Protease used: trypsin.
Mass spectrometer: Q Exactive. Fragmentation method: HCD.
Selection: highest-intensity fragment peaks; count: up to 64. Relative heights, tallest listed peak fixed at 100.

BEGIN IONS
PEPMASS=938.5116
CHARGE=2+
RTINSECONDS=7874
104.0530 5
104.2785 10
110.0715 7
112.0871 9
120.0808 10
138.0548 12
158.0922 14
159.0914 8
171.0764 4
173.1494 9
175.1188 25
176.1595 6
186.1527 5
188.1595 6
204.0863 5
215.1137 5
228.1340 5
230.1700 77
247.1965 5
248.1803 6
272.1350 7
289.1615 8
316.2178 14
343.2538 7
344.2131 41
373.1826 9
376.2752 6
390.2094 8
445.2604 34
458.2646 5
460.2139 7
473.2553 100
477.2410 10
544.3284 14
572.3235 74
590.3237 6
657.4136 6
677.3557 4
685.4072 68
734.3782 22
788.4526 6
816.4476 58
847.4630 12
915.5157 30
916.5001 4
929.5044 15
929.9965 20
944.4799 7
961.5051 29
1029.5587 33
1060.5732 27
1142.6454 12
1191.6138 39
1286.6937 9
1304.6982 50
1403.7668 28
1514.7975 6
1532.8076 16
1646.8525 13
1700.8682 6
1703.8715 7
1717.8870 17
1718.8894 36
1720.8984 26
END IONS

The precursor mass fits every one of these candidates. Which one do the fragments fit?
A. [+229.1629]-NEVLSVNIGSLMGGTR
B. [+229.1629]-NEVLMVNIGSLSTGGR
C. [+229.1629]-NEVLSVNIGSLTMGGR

Answer: B
Matched b and y ions by option: 10 for A, 23 for B and 10 for C.

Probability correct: 0.99
Assigned peaks: 104.05 = immonium M, 112.09 = immonium R-NH3, 158.09 = y1-NH3, 175.12 = y1, 215.11 = y2-NH3, 228.13 = int NI, 230.17 = cleaved tag, 272.14 = y3-NH3, 289.16 = y3, 316.22 = a1, 344.21 = b1, 373.18 = y4-NH3, 390.21 = y4, 445.26 = a2, 460.21 = y5-NH3, 473.26 = b2, 477.24 = y5, 544.33 = a3, 572.32 = b3, 590.32 = y6, 657.41 = a4, 677.36 = y7, 685.41 = b4, 734.38 = y8, 788.45 = a5, 816.45 = b5, 847.46 = y9, 915.52 = b6, 929.50 = precursor-H2O++, 930.00 = precursor-NH3++, 944.48 = y10-NH3, 961.51 = y10, 1029.56 = b7, 1060.57 = y11, 1142.65 = b8, 1191.61 = y12, 1286.69 = b10, 1304.70 = y13, 1403.77 = y14, 1514.80 = y15-H2O, 1532.81 = y15